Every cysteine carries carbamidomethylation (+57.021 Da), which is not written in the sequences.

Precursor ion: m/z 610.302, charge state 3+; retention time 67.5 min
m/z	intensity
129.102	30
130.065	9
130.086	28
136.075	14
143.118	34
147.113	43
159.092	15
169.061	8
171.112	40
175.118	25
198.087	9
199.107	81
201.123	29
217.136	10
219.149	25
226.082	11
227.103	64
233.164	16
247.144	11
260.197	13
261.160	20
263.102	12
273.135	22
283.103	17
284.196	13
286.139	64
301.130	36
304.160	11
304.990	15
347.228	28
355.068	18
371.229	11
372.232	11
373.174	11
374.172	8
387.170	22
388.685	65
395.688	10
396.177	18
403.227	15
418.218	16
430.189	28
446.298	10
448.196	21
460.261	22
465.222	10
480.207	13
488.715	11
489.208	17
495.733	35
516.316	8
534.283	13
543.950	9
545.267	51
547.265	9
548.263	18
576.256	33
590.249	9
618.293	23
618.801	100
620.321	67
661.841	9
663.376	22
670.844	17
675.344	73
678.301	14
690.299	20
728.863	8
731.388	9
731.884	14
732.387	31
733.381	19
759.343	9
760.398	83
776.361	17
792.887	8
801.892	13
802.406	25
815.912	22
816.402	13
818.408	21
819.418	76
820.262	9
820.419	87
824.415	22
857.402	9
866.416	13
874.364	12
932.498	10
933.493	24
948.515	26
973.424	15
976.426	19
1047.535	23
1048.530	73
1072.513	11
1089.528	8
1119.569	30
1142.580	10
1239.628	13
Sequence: PEFDTPGHTQSWVSIK [0.99]
Mods: none
Molecular formula: C83H121N21O26
Calculated monoisotopic mass: 1827.8792 Da
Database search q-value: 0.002
Measured neutral mass: 1827.884 Da
Peptide ends: one end was not made by the enzyme
Residues the ladder does not order: G7-H8, T9-W12
Labelled peaks:
147.11 → y1 +K
260.20 → y2 +I
347.23 → y3 +S
446.30 → y4 +V
948.52 → y8
1142.58 → y10 +GH
1239.63 → y11 +P
620.32 → y11²⁺
670.84 → y12²⁺ +T
801.89 → y14²⁺ +FD
866.42 → y15²⁺ +E
227.10 → b2 +PE
374.17 → b3 +F
489.21 → b4 +D
590.25 → b5 +T
129.10 → y1-H2O
130.09 → y1-NH3
534.28 → y9-H2O²⁺
661.84 → y12-H2O²⁺
792.89 → y14-H2O²⁺
857.40 → y15-H2O²⁺
776.36 → b14-H2O²⁺
199.11 → a2
159.09 → W immonium

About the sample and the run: Cleavage enzyme: trypsin. For these measurements the instrument was Q Exactive HF-X and fragmentation was done by HCD.